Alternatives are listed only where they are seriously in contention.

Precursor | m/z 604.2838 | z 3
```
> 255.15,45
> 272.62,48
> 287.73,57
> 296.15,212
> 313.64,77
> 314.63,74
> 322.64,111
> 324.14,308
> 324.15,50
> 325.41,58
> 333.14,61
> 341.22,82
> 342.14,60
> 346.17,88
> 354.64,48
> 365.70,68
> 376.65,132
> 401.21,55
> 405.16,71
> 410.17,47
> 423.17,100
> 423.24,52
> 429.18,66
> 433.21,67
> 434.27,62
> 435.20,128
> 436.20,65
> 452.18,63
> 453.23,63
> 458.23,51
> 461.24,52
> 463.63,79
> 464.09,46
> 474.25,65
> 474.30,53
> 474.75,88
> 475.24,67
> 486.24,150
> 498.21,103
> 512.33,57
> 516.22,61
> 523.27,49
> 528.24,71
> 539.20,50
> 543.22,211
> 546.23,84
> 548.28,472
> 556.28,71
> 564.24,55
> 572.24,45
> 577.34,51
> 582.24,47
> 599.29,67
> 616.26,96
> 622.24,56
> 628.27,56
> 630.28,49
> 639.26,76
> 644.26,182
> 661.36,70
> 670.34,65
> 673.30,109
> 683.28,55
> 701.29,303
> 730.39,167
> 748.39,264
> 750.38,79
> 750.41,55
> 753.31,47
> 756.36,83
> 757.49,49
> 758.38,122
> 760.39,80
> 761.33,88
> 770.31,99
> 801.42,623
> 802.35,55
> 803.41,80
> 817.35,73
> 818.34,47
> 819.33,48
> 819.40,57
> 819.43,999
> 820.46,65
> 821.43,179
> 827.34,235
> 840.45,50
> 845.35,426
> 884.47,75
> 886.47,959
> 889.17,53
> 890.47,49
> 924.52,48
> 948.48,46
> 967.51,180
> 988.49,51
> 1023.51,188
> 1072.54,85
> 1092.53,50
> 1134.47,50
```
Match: HSFGGGTGSGFASLLMER
Match confidence: 0.90
Modifications: none | Chemical formula: C78H119N23O25S | Monoisotopic mass: 1809.8468 Da | Matched intensity: 47% | Cleavages seen: 11 of 17 | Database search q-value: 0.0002 | Neutral mass: 1809.830 Da | Order taken from the database: H1-G4, M16-R18
Ions assigned:
ion	m/z
b7-H2O 2+	313.64
b7 2+	322.64
b8-H2O 2+	342.14
y6-H2O 2+	365.70
y7-H2O 2+	401.21
b10 2+	423.17
b4	429.18
y3	435.20
y8-H2O 2+	474.75
y8-NH3 2+	475.24
b6	543.22
y4	548.28
b7	644.26
y5	661.36
a8	673.30
b8-H2O	683.28
b8	701.29
y6-H2O	730.39
y6	748.39
b9-H2O	770.31
y7-H2O	801.42
a10	817.35
y7	819.43
b10-H2O	827.34
b10	845.35
y8-H2O	948.48
y9	1023.51
y10-H2O	1092.53

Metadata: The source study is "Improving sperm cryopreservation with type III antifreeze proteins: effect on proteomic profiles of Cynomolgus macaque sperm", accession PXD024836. Sample conditions: organism: Macaca fascicularis; material: sperm. For digestion, trypsin was used. Acquisition instrument: timsTOF Pro.